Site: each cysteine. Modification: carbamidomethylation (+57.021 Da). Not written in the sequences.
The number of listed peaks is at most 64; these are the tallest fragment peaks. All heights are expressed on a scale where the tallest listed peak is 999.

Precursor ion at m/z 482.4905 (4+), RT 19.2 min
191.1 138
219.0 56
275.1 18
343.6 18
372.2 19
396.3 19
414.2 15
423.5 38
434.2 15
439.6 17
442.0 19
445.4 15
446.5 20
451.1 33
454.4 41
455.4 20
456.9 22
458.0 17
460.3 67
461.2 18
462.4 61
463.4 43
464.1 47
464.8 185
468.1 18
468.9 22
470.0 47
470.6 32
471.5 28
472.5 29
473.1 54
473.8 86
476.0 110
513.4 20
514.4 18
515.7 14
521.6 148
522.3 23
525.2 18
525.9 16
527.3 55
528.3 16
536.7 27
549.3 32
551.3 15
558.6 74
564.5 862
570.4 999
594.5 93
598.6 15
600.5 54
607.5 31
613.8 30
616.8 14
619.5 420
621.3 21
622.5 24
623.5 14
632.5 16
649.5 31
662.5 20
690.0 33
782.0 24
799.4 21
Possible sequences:
1. AFEQQHHHLLHCLEK (0.99)
Modifications: only the fixed ones
Precursor error: +0.5 ppm
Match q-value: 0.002
Fragment matches:
570.4,y13 3+
564.5,b9 2+
619.5,y14 3+
521.6,y12-H2O 3+ or y12-NH3 3+
191.1,a2
476.0,b4
219.0,b2
549.3,y4
456.9,y7 2+
621.3,b10 2+
799.4,y6

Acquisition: Recorded for this sample: run type: standard; material: synthetic tryptic peptide pool. Instrument and fragmentation method: Orbitrap Fusion ETD, CID. Low-resolution MS/MS; allow 0.5 m/z on fragment masses. The peptides are synthetic standards.